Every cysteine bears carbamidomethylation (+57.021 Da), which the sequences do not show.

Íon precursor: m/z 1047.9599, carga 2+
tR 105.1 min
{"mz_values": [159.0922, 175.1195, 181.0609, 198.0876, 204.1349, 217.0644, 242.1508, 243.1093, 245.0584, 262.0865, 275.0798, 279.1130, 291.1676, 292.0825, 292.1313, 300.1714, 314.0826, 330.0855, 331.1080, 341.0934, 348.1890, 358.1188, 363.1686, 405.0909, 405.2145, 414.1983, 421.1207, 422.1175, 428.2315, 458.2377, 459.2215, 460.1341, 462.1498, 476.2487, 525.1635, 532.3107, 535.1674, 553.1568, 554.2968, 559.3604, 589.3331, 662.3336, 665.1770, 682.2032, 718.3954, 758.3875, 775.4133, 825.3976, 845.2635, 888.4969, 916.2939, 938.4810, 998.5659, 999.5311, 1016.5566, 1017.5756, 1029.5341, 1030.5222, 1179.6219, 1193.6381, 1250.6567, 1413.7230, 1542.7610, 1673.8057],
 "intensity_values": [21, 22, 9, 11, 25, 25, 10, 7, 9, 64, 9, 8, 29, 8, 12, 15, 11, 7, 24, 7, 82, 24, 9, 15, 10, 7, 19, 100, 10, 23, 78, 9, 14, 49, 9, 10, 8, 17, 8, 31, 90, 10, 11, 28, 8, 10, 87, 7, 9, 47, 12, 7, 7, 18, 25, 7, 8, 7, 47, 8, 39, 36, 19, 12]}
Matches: no confident match
Neutral mass: 2093.905 Da

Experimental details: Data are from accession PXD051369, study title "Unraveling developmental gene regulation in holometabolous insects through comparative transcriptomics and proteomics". The sample was obtained from Bombyx mori. Peptides were generated by digestion with trypsin. Mass spectrometer: Orbitrap Exploris 480. Fragmentation method: HCD.